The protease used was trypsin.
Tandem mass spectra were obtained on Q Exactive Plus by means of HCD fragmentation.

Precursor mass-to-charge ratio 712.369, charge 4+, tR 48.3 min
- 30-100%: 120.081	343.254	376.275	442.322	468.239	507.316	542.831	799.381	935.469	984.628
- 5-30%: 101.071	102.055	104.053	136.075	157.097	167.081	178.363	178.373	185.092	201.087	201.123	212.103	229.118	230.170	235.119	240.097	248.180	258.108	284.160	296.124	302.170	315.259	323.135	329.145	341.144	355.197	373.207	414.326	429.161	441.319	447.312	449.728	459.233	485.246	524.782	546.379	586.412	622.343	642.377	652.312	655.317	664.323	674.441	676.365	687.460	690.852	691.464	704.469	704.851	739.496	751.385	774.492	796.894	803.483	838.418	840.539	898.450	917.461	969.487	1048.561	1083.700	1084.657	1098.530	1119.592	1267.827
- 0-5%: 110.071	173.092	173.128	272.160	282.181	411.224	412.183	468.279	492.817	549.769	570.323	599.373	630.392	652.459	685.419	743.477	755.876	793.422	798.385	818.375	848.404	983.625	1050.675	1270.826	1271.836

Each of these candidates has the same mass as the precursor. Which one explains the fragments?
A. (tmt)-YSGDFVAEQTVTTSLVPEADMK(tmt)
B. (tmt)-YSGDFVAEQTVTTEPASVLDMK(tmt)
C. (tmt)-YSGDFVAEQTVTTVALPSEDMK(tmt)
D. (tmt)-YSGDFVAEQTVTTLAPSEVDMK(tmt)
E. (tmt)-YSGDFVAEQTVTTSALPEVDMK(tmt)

The answer is C. For the b and y ions, the match counts are 8 for A, 8 for B, 15 for C, 8 for D and 8 for E.

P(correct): 99%
Ion assignments: 376.275 = y1+ | 507.316 = y2+ | 622.343 = y3+ | 751.385 = y4+ | 838.418 = y5+ | 935.469 = y6+ | 468.239 = y6++ | 1048.561 = y7+ | 524.782 = y7++ | 1119.592 = y8+ | 652.312 = b4+ | 799.381 = b5+ | 898.450 = b6+ | 969.487 = b7+ | 1098.530 = b8+ | 917.461 = y6-H2O+ | 459.233 = y6-H2O++ | 272.160 = int TVA | 282.181 = int ALP | 284.160 = int TVT-H2O | 302.170 = int TVT | 329.145 = int AEQ | 373.207 = int TTVA | 429.161 = int PSED | 101.071 = immonium Q | 102.055 = immonium E | 104.053 = immonium M | 120.081 = immonium F | 136.075 = immonium Y | 230.170 = tag ion